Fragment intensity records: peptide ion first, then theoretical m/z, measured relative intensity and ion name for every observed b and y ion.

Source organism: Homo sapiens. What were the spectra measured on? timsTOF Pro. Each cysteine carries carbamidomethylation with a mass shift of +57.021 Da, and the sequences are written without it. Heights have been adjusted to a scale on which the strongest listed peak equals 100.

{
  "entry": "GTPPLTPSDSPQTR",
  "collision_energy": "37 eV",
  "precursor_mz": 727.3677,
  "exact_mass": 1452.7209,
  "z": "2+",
  "msms": [[466.266,64,"b5"],[501.278,53,"y4"],[567.314,48,"b6"],[588.310,16,"y5"],[703.337,38,"y6"],[790.369,100,"y7"],[887.422,46,"y8"],[988.469,54,"y9"],[1101.553,42,"y10"],[1198.606,70,"y11"]]
}

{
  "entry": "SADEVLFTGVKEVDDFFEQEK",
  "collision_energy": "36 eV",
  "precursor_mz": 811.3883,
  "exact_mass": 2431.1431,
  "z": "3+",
  "msms": [[274.103,31,"b3"],[403.146,38,"b4"],[404.214,34,"y3"],[414.200,23,"y6²⁺"],[502.214,35,"b5"],[533.257,27,"y4"],[615.298,47,"b6"],[680.325,13,"y5"],[762.367,24,"b7"],[785.375,56,"y13²⁺"],[803.386,24,"b15²⁺"],[827.393,28,"y6"],[835.899,31,"y14²⁺"],[863.415,22,"b8"],[909.433,100,"y15²⁺"],[920.436,35,"b9"],[942.420,16,"y7"],[965.975,47,"y16²⁺"],[1015.509,48,"y17²⁺"],[1057.447,20,"y8"],[1080.031,30,"y18²⁺"],[1137.544,19,"y19²⁺"],[1156.516,12,"y9"],[1173.063,30,"y20²⁺"],[1413.653,8,"y11"]]
}

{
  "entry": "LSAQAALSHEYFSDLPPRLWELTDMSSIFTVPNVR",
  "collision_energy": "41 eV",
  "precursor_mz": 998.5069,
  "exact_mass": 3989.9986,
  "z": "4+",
  "msms": [[416.737,92,"y7²⁺"],[485.283,85,"y4"],[584.352,73,"y5"],[659.825,93,"b12²⁺"],[685.399,81,"y6"],[760.854,83,"b14²⁺"],[832.468,57,"y7"],[914.449,22,"b17²⁺"],[945.552,74,"y8"],[1049.042,100,"b19²⁺"],[1142.081,88,"b20²⁺"],[1263.145,80,"b22²⁺"],[1371.182,62,"b24²⁺"],[1523.734,90,"b27²⁺"]]
}

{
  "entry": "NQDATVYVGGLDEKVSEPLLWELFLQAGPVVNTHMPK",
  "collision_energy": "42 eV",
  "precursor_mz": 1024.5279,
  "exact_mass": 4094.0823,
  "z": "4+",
  "msms": [[244.166,51,"y2"],[358.136,91,"b3"],[375.206,71,"y3"],[429.173,74,"b4"],[511.776,93,"y9²⁺"],[512.265,57,"y4"],[530.221,76,"b5"],[540.287,79,"y10²⁺"],[629.289,57,"b6"],[639.835,63,"y12²⁺"],[696.377,7,"y13²⁺"],[727.356,80,"y6"],[769.911,45,"y14²⁺"],[792.352,41,"b7"],[795.394,88,"b15²⁺"],[826.424,43,"y7"],[891.421,22,"b8"],[948.442,81,"b9"],[1022.545,66,"y9"],[1040.556,78,"y18²⁺"],[1065.042,66,"b20²⁺"],[1079.567,40,"y10"],[1118.548,40,"b11"],[1145.625,100,"y20²⁺"],[1150.604,20,"y11"],[1210.146,69,"y21²⁺"],[1278.662,43,"y12"],[1279.145,54,"b23²⁺"],[1303.196,36,"y23²⁺"],[1362.617,44,"b13"]]
}